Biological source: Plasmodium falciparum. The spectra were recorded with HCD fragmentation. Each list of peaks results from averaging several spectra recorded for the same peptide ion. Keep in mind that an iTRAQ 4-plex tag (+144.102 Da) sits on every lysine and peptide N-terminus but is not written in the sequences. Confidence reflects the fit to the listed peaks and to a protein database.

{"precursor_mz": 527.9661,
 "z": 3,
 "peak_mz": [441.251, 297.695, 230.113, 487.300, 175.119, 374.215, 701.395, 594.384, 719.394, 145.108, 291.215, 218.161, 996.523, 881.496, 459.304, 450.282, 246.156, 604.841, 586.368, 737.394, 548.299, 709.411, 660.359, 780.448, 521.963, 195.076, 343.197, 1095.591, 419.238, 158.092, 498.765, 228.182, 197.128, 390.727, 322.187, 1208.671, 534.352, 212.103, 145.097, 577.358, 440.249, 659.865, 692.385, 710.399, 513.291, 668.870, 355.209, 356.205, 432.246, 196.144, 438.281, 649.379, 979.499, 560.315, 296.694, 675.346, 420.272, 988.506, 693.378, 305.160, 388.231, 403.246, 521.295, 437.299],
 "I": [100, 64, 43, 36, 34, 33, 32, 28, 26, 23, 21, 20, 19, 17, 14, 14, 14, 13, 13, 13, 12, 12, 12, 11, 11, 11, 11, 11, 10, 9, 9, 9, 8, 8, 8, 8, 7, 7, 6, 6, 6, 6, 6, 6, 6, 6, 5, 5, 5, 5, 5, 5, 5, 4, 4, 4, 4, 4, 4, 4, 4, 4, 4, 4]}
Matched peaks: 175.119 -> y1 +R, 322.187 -> y2 +F, 594.384 -> y3 +K, 297.695 -> y3++, 709.411 -> y4 +D, 355.209 -> y4++, 780.448 -> y5 +A, 390.727 -> y5++, 881.496 -> y6 +T, 441.251 -> y6++, 996.523 -> y7 +D, 498.765 -> y7++, 1095.591 -> y8 +V, 548.299 -> y8++, 1208.671 -> y9 +L, 604.841 -> y9++, 668.870 -> y10++ +Q, 246.156 -> b1 +T, 374.215 -> b2 +Q, 487.300 -> b3 +L, 586.368 -> b4 +V, 701.395 -> b5 +D, 988.506 -> b8 +TAD, 158.092 -> y1-NH3, 305.160 -> y2-NH3, 577.358 -> y3-NH3, 692.385 -> y4-NH3, 432.246 -> y6-H2O++, 979.499 -> y7-NH3, 659.865 -> y10-H2O++, 660.359 -> y10-NH3++, 356.205 -> b2-H2O, 218.161 -> a1, 459.304 -> a3, 521.963 -> precursor-H2O+++, 388.231 -> int DK, 420.272 -> int KF, 560.315 -> int TADK, 145.108 -> whole tag, 693.378 -> y4-NH3 13C
Plausible peptides:
* TQLVDTADKFR (confidence 99%)
Mods: only the fixed ones
Monoisotopic mass: 1580.8766 Da
Matched intensity: 73%
Cleavages seen: 10 of 10